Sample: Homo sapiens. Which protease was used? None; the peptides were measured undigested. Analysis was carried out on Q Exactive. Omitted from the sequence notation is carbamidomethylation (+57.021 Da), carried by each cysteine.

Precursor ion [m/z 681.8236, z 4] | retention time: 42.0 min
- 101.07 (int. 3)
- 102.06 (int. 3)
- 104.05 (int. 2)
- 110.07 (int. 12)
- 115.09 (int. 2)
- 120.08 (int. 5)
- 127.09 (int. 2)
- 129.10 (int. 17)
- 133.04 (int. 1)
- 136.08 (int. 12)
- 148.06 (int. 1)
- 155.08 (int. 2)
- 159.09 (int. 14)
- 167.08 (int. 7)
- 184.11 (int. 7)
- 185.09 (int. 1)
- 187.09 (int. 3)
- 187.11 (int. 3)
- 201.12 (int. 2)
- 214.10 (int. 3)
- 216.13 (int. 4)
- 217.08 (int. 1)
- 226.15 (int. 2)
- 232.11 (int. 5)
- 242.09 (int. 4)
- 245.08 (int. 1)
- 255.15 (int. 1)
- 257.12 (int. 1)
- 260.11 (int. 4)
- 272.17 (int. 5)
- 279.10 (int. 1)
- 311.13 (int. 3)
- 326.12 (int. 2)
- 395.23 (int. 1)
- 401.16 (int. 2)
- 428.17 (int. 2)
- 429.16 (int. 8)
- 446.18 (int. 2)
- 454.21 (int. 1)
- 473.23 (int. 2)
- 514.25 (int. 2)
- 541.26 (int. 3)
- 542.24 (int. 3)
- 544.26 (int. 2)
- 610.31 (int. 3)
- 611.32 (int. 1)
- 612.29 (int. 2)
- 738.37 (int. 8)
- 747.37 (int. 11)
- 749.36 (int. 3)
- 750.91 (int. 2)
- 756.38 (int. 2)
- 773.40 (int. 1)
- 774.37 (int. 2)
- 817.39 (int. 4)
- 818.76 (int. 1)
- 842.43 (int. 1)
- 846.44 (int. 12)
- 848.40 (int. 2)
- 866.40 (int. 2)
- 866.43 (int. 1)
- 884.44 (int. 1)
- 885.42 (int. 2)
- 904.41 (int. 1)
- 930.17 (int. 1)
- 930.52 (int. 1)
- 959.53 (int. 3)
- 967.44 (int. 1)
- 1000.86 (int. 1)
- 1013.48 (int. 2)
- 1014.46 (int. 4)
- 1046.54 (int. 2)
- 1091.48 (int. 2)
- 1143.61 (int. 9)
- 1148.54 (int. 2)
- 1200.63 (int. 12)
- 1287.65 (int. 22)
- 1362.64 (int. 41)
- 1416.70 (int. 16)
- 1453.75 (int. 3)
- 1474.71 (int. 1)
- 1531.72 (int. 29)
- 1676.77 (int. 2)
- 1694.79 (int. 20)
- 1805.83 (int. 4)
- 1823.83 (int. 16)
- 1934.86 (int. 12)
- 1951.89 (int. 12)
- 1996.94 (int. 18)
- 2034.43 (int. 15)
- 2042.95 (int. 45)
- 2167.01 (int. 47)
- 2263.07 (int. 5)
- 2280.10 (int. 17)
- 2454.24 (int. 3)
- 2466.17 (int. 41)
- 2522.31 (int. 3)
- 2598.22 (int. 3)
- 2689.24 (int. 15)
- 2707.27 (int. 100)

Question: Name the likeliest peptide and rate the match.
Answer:
- [-17.0265]-QM[+15.9949]WISKQEYDESGPSIVHRKCF - good

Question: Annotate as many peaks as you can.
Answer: y18 2167.01 | y20 2466.17 | y13 1531.72 | y11 1287.65 | y14 1694.79 | y19 2280.10 | y12 1416.70 | y15 1823.83 | imm W 159.09 | y6 846.44 | y10 1200.63 | imm Y 136.08 | y16 1951.89 | y16-NH3 1934.86 | imm H 110.07 | y5 747.37 | y9 1143.61 | int. PS-H2O 167.08 | imm F 120.08 | y19-NH3 2263.07 | y15-H2O 1805.83 | int. SK 216.13 | y4 610.31 | imm E 102.06 | int. GP-CO 127.09 | int. GP 155.08 | y8 1046.54 | y14-H2O 1676.77 | y2 326.12 | int. SKQE 473.23 | imm M 104.05 | int. IS 201.12 | imm C(cam) 133.04 | int. DE 245.08 | y16-H2O 2+ 967.44 | y3 454.21 | int. ES 217.08 | int. YD 279.10 | int. PS 185.09

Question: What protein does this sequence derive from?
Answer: Actin, cytoplasmic 2 (ACTG1, P63261), residues 354 to 375; it is shared, with other genes numbering 5.

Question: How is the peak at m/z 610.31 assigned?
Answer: m/z 610.31, ion y4, the last 4 residues (RKCF), charge 1+.